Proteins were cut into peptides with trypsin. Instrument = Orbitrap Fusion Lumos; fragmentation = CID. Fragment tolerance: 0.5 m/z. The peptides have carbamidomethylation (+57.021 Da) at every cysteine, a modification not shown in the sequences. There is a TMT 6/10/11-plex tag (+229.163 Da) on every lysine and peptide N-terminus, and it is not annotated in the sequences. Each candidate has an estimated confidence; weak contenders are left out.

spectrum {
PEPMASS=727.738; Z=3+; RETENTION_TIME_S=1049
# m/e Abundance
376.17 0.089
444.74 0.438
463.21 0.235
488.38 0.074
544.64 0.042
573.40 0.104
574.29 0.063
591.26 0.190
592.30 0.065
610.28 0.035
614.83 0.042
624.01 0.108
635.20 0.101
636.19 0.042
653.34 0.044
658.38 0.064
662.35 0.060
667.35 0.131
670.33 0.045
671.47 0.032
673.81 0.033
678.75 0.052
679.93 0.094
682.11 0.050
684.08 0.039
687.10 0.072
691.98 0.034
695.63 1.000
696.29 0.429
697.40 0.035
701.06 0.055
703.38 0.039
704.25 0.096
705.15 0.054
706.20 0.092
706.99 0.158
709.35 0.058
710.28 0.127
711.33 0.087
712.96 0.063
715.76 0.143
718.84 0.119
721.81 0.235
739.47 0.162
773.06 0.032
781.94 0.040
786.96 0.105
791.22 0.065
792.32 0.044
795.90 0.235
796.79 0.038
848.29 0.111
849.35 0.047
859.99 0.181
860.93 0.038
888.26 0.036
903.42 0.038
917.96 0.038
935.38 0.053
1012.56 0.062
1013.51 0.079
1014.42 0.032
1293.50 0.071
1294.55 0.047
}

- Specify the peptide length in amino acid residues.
  17 residues long.

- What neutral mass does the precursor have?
  The calculation (m/z − 1.00728) × 3 returns 2180.192 Da.

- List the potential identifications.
  RAQSTDSLGTSGSLQSK - near certain

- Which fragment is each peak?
  376.17 [y1] | 444.74 [b6^2+] | 463.21 [y2] | 544.64 [b8^2+] | 573.40 [b9^2+] | 591.26 [y3] | 592.30 [y3 iso1] | 624.01 [b10^2+] | 667.35 [b11^2+] | 695.63 [b12^2+] | 704.25 [y4] | 705.15 [y4 iso1] | 721.81 [prec-H2O^3+] | 739.47 [b13^2+] | 786.96 [b14-H2O^2+] | 795.90 [b14^2+] | 848.29 [y6] | 849.35 [y6 iso1] | 859.99 [b15^2+] | 903.42 [b16^2+] | 935.38 [y7]

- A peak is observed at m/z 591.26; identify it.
  m/z 591.26, ion y3, the last 3 residues (QSK), charge 1+.

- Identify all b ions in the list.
  b6, b8, b9, b10, b11, b12, b13, b14, b15 and b16.

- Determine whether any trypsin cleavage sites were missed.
  The number of missed sites is 1: after R1.